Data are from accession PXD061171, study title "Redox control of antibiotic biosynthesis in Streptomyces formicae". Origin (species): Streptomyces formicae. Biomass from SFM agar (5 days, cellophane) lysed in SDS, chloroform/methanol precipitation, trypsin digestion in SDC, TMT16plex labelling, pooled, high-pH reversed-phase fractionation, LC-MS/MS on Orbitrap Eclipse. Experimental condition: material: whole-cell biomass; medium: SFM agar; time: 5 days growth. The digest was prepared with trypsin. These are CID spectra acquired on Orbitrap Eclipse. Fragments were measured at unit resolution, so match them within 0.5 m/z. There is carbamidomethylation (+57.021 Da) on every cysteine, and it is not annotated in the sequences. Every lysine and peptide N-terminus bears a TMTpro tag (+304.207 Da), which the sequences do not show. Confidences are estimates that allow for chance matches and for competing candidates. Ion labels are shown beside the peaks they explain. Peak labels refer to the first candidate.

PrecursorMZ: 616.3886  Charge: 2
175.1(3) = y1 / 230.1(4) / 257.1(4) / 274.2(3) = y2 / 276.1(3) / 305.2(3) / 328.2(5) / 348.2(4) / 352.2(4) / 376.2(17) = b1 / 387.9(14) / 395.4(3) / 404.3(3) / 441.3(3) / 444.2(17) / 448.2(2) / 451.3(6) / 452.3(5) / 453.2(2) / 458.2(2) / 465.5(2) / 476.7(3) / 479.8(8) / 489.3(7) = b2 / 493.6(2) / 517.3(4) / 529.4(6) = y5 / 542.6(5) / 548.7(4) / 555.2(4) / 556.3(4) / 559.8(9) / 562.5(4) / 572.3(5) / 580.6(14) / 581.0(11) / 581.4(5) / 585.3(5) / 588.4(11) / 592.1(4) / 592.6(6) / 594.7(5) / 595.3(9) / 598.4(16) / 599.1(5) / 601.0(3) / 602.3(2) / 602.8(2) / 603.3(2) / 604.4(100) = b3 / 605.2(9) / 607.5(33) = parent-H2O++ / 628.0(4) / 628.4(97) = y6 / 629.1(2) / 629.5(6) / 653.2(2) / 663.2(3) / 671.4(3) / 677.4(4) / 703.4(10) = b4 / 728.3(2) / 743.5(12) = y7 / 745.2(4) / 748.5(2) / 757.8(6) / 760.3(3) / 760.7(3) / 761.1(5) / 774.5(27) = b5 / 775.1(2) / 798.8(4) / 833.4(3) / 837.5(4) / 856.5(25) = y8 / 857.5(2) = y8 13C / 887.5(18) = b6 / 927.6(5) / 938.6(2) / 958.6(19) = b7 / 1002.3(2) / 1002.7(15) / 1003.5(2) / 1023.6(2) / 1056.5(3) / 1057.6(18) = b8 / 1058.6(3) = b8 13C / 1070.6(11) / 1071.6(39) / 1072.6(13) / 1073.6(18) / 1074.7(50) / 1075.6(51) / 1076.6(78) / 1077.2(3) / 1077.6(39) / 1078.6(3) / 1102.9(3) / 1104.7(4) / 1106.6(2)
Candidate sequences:
* ALDVALAVR (confidence 99%)
PTMs: only the fixed ones
Intensity explained: 38%
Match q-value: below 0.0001
Neutral mass: 1230.763 Da